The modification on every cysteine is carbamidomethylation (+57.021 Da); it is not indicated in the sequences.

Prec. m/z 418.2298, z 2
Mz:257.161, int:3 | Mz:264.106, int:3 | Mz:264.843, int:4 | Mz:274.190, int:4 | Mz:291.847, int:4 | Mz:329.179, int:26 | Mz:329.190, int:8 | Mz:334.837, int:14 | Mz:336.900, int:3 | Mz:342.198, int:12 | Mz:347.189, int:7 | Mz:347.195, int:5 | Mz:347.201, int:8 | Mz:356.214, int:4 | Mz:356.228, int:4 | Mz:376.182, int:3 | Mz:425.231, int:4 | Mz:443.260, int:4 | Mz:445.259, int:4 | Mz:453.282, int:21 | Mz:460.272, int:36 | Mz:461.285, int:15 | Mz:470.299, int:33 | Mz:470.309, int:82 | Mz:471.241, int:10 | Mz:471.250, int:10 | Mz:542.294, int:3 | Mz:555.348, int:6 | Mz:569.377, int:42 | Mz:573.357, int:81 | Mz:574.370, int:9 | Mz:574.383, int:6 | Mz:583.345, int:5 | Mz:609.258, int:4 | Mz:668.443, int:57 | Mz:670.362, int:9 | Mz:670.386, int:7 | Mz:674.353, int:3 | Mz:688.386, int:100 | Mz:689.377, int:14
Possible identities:
* FDILEAK (95%)
PTMs: none
Molecular formula: C39H62N8O12
Bonds covered: 4 of 6
Order taken from the database: E5-K7
Peak identities:
y3-18: 329.179
internal DIL: 342.198
y3: 347.195
internal ILE: 356.214
b3: 376.182
y4: 460.272
internal DILE: 471.241
b4-18: 471.250
y5-18: 555.348
y5: 573.357
y6-18: 670.386
y6: 688.386

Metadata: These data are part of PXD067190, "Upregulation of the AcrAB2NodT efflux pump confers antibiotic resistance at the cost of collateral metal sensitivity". Sample species: Caulobacter vibrioides. The sample: material: whole cells (total protein fraction). Proteins were digested with trypsin. The data come from timsTOF Pro.